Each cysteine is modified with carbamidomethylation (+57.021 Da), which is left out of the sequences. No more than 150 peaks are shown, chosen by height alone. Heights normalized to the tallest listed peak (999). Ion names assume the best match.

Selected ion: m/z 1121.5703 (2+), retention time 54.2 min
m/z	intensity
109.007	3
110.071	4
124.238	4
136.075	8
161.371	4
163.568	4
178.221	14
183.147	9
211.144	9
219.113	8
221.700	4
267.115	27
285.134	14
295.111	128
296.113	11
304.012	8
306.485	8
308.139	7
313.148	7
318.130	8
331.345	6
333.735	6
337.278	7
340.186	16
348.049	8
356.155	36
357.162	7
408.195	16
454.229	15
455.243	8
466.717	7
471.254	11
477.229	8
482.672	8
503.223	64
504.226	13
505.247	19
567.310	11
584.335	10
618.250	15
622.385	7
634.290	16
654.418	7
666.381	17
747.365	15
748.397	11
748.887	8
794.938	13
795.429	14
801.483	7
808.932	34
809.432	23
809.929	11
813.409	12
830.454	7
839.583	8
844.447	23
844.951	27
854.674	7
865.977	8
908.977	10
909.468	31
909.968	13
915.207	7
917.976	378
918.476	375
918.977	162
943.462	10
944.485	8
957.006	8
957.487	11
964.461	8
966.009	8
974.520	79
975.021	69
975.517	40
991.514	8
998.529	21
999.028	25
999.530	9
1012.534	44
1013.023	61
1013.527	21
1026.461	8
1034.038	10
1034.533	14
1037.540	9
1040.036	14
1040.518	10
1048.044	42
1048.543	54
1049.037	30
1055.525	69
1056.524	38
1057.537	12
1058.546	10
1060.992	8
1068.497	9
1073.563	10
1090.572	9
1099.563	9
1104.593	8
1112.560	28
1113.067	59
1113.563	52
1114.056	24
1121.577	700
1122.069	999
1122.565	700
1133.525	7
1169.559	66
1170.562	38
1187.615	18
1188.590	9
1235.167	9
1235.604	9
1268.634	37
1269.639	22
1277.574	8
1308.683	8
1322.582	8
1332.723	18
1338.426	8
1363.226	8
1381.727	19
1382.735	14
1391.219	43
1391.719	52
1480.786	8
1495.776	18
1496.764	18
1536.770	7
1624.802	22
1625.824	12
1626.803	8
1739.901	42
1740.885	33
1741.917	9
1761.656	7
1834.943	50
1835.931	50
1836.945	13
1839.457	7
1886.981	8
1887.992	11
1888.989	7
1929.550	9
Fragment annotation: 356.155: y3 +HAE | 503.223: y4 +F | 618.250: y5 +D | 1055.525: y9 | 1169.559: y10 +N | 1268.634: y11 +V | 1381.727: y12 +L | 1495.776: y13 +N | 748.397: y13++ | 1624.802: y14 +E | 1834.943: y16 +PI | 917.976: y16++ | 974.520: y17++ +I | 1040.036: y18++ +M | 295.111: b2 +YM | 408.195: b3 +I | 505.247: b4 +P | 747.365: b6 +IE | 1073.563: b9 +NLV | 1187.615: b10 +N | 1739.901: b15 | 1886.981: b16 +F | 1012.534: b17++ +H | 1048.044: b18++ +A | 908.977: y16-H2O++ | 909.468: y16-NH3++ | 966.009: y17-NH3++ | 957.487: b8-NH3 | 267.115: a2 | 1112.560: precursor-H2O++ | 1113.067: precursor-NH3++ | 183.147: IP-CO internal | 211.144: IP internal | 285.134: FH internal | 340.186: PIE internal | 454.229: PIEN internal | 567.310: PIENL internal | 666.381: PIENLV internal | 110.071: immonium H | 136.075: immonium Y | 296.113: b2 13C | 357.162: y3 13C | 504.226: y4 13C | 909.968: y16-NH3++ 13C | 918.476: y16++ 13C | 918.977: y16++ 13C2 | 975.021: y17++ 13C | 975.517: y17++ 13C2 | 1048.543: b18++ 13C | 1049.037: b18++ 13C2 | 1056.524: y9 13C | 1057.537: y9 13C2 | 1058.546: y9 13C3 | 1113.563: precursor-NH3++ 13C | 1114.056: precursor-NH3++ 13C2 | 1170.562: y10 13C | 1269.639: y11 13C | 1382.735: y12 13C | 1887.992: b16 13C | 1888.989: b16 13C2
Peptide: YMIPIENLVNPRALDFHAE
How sure: confident, 99%
Elemental formula: C102H156N26O29S; Matched intensity: 42%; Observed mass: 2241.126 Da; Residues whose order the peaks leave open: P11-L14

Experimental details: Experimental condition: run type: standard. How were the ions fragmented? By HCD. The sample consists of synthetic peptides.